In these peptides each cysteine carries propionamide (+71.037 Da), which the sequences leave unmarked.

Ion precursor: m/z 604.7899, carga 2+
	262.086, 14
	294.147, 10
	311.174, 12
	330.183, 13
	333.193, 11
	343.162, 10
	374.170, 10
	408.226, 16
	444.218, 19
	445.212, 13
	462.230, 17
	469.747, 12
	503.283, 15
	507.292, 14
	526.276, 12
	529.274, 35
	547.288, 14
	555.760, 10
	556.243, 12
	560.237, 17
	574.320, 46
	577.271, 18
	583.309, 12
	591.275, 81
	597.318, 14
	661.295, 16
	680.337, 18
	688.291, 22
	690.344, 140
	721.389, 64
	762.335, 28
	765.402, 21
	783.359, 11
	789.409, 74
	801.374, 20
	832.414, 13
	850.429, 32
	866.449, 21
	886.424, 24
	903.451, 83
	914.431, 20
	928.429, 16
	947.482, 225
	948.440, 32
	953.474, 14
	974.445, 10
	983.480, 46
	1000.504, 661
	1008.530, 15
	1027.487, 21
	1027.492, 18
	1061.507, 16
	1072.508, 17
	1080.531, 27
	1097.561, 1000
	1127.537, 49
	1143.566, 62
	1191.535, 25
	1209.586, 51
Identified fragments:
503.283 y4
574.320 y5 +A
721.389 y6 +F
850.429 y7 +E
947.482 y8 +P
262.086 b2 +M(+15.99)N
832.414 y7-H2O
Interpretation: M(+15.99)NPEFADQIK
Confidence: very likely, 90%
Not ruled out: none
Mods: oxidation on M1 | Chemical formula: C52H81N13O18S | Mass error: +9.0 ppm | Explained intensity: 12% | Bonds covered: 5 of 9 | Source protein: ERC protein 2 (ERC2, O15083) | Protein's organism: Homo sapiens | Observed mass: 1207.565 Da | Order not fixed by the main ion series: M1-N2, D7-K10

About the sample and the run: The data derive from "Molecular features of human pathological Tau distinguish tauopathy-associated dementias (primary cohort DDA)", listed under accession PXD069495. The specimen is from Homo sapiens. Experimental condition: material: cerebral cortex; clinical group: chronic traumatic encephalopathy; extract: sarkosyl-insoluble fraction. Cleaved with trypsin. The measurements were made on timsTOF Pro.